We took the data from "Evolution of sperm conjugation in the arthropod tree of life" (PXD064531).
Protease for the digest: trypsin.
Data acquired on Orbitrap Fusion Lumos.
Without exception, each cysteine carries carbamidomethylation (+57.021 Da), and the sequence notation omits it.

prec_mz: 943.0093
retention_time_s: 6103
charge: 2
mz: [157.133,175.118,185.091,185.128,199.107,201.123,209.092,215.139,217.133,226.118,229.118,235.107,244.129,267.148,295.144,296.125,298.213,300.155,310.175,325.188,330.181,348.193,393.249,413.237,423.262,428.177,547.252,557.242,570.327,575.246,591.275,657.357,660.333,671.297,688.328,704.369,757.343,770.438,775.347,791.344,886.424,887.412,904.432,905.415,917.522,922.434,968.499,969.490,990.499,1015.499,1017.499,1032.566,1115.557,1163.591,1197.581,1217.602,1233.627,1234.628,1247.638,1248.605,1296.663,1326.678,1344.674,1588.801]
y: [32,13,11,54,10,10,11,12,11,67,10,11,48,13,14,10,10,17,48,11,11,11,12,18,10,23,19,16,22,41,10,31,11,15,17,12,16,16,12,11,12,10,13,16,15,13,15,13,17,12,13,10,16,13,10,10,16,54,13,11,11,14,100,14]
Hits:
1. LAIDKPSENFLSFLYK (almost certain)
Mods: none
Molecular formula: C90H137N19O25
Calculated mass: 1884.0033 Da
From protein: Alpha-tubulin N-acetyltransferase (g.37501, A0A1B6F6F1)
Measured neutral mass: 1884.004 Da
Order not shown by the fragments: L1-A2, S7-N9, Y15-K16
Explained peaks:
mz,ion
310.175,y(2)
423.262,y(3)
570.327,y(4)
657.357,y(5)
770.438,y(6)
917.522,y(7)
1247.638,y(10)
1344.674,y(11)
185.128,b(2)
298.213,b(3)
413.237,b(4)
968.499,b(9)
1115.557,b(10)
1326.678,y(11)-H2O
157.133,a(2)
300.155,int AID
330.181,int FLS-H2O
348.193,int FLS
428.177,int PSEN
575.246,int PSENF
688.328,int PSENFL